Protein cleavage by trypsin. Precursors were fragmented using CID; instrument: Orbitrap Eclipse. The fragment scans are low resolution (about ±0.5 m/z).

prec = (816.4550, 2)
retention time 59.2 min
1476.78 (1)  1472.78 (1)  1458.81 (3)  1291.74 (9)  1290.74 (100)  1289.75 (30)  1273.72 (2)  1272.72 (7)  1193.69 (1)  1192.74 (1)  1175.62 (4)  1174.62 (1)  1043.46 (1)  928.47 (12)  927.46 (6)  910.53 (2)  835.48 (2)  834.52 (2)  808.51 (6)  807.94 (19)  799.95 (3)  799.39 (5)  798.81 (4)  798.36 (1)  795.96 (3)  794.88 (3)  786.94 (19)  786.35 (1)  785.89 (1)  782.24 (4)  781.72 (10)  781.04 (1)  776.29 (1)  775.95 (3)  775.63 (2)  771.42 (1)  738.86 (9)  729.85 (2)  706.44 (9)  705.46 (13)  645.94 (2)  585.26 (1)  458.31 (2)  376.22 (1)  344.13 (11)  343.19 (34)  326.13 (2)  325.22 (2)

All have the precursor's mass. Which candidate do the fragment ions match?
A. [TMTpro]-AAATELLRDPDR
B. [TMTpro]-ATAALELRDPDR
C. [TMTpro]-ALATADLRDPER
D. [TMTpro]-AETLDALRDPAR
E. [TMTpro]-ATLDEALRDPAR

E - [TMTpro]-ATLDEALRDPAR.

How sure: 99%
Fragment assignments:
mz,ion
343.19,y3
1289.75,b9
705.46,b4
1272.72,b9-NH3
927.46,y8
910.53,y8-NH3
1273.72,b9-NH3 13C
458.31,y4